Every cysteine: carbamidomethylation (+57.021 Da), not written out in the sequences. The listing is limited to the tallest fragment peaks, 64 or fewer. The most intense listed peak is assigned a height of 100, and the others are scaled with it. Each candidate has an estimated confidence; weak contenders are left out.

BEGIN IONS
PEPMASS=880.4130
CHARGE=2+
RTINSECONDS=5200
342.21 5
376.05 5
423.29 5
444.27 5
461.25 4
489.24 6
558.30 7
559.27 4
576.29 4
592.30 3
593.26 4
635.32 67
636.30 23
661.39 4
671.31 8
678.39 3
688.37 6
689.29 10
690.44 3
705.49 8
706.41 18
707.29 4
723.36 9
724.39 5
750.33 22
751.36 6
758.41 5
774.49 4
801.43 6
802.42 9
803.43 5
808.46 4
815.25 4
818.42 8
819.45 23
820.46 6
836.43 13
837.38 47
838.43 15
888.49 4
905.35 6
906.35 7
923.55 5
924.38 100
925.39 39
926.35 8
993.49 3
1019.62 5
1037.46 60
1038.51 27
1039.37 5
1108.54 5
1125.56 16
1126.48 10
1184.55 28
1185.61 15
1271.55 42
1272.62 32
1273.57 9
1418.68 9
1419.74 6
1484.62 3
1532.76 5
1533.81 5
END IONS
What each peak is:
- 342.21: b3
- 423.29: y3
- 461.25: a4
- 489.24: b4
- 558.30: b5-H2O
- 576.29: b5
- 635.32: y5
- 705.49: b6-H2O
- 706.41: b6-NH3
- 707.29: b6-NH3 isotope
- 723.36: b6
- 724.39: b6 isotope
- 750.33: y6
- 751.36: y6 isotope
- 808.46: a7
- 818.42: b7-H2O
- 819.45: b7-NH3
- 820.46: b7-NH3 isotope
- 836.43: b7
- 837.38: y7
- 838.43: y7 isotope
- 923.55: b8
- 924.38: y8
- 925.39: y8 isotope
- 993.49: b9-NH3
- 1019.62: y9-H2O
- 1037.46: y9
- 1038.51: y9 isotope
- 1108.54: b10-NH3
- 1125.56: b10
- 1126.48: b10 isotope
- 1184.55: y10
- 1185.61: y10 isotope
- 1271.55: y11
- 1272.62: y11 isotope
- 1418.68: y12
- 1419.74: y12 isotope
- 1484.62: b13
- 1532.76: y13
- 1533.81: y13 isotope
Sequence: INNFSFLSSDPDFEK (confidence 99%)
PTMs: none | Elemental formula: C80H114N18O27 | Monoisotopic mass: 1758.8101 Da | Bonds covered: 11 of 14 | From protein: Lipoprotein (mhp377, Q600S7) | Species: Mesomycoplasma hyopneumoniae | Neutral mass: 1758.811 Da | Residues the ladder does not order: I1-N2, P11-D12, E14-K15

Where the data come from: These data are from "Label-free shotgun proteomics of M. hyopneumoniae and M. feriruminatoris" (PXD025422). Species in the dataset: Mesomycoplasma hyopneumoniae 232 and Mycoplasma feriruminatoris. Recorded for this sample: strain: 232; material: cells; medium: Hayflick medium without glucose with 0.5% sodium pyruvate; time: 48 h growth. The proteins had been digested by trypsin. Which instrument and fragmentation? LTQ Orbitrap Velos and CID. Fragment tolerance: 0.5 m/z.